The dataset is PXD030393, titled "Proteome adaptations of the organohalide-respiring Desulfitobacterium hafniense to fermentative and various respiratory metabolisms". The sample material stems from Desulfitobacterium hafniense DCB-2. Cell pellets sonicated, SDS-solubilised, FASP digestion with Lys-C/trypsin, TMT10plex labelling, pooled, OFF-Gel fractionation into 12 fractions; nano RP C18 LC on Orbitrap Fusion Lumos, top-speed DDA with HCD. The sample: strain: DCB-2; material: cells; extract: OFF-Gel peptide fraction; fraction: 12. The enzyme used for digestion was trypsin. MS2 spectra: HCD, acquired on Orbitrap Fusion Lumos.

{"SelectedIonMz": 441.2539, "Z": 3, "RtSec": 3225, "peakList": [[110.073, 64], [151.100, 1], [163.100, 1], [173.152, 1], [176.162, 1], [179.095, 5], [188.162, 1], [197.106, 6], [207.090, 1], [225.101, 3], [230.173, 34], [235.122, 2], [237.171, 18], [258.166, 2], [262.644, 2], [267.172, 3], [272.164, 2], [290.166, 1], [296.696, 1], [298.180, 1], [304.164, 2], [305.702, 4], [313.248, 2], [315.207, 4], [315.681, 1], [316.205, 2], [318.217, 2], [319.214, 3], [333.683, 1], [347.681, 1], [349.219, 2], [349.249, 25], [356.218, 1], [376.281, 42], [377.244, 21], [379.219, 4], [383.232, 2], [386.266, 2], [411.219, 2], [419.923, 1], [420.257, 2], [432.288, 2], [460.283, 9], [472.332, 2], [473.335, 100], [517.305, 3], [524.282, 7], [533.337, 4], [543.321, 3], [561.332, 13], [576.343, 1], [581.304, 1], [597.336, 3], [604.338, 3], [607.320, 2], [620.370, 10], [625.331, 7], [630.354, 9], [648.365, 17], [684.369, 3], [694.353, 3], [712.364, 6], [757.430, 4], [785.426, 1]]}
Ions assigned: 376.28 y1 +K[+229.1629]; 473.34 y2 +P; 237.17 y2++; 305.70 y3++ +H; 349.22 y4++ +S; 377.24 b1 +[+229.1629]-F; 524.28 b2 +M[+15.9949]; 625.33 b3 +T; 712.36 b4 +S; 460.28 b2-CH4SO; 561.33 b3-CH4SO; 607.32 b3-H2O; 648.37 b4-CH4SO; 694.35 b4-H2O; 785.43 b5-CH4SO; 349.25 a1; 597.34 a3; 684.37 a4; 419.92 prec-CH4SO+++; 197.11 int(SH-CO); 207.09 int(SH-H2O); 225.10 int(SH); 235.12 int(HP); 110.07 immonium H; 230.17 whole tag; 420.26 prec-CH4SO+++ 13C
Rank 1: [+229.1629]-FM[+15.9949]TSHPK[+229.1629]
Est. probability: 99%
Calculated mass: 1320.7266 Da | Mass error: +10.0 ppm | Matched intensity: 81% | Protein match: tRNA-2-methylthio-N(6)-dimethylallyladenosine synthase (miaB, Q24X58) | Residues: 239-245 | Taxon: Desulfitobacterium hafniense | Measured neutral mass: 1320.740 Da